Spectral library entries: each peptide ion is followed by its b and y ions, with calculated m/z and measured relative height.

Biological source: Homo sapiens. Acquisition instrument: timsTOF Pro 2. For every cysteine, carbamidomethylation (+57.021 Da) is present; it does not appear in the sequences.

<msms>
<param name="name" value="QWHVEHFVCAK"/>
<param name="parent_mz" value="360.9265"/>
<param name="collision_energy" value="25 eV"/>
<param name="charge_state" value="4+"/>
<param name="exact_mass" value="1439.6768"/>
<peak_mz>378.181 409.191 477.249 563.777 624.317 680.315 761.376 890.419</peak_mz>
<h>100 28 61 65 48 42 81 37</h>
<label>"y3" "b6^2+" "y4" "y9^2+" "y5" "b5" "y6" "y7"</label>
</msms>

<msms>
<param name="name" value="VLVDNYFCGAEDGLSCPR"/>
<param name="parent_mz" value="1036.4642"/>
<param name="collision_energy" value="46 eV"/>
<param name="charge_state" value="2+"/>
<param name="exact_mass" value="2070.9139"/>
<peak_mz>213.160 272.172 312.228 427.255 432.202 519.234 541.298 632.318 689.340 704.361 804.367 851.430 933.409 1011.460 1061.468 1068.482 1139.519 1221.499 1268.562 1368.567 1553.694</peak_mz>
<h>89 68 60 62 45 51 48 32 75 95 100 26 7 31 24 43 41 55 32 33 21</h>
<label>"b2" "y2" "b3" "b4" "y3" "y4" "b5" "y5" "y6" "b6" "y7" "b7" "y8" "b8" "y10" "b9" "b10" "y11" "b11" "y12" "b14"</label>
</msms>

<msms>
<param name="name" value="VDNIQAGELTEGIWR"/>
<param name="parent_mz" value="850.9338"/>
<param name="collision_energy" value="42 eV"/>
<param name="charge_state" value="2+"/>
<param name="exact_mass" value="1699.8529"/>
<peak_mz>329.146 361.198 442.230 474.282 531.304 570.288 641.325 660.346 698.347 761.394 827.389 874.478 940.473 1003.521 1041.521 1060.542 1131.579 1227.585 1259.638 1340.669 1372.722</peak_mz>
<h>90 24 57 24 57 77 61 81 42 51 21 91 28 54 23 100 90 29 39 14 26</h>
<label>"b3" "y2" "b4" "y3" "y4" "b5" "b6" "y5" "b7" "y6" "b8" "y7" "b9" "y8" "b10" "y9" "y10" "b12" "y11" "b13" "y12"</label>
</msms>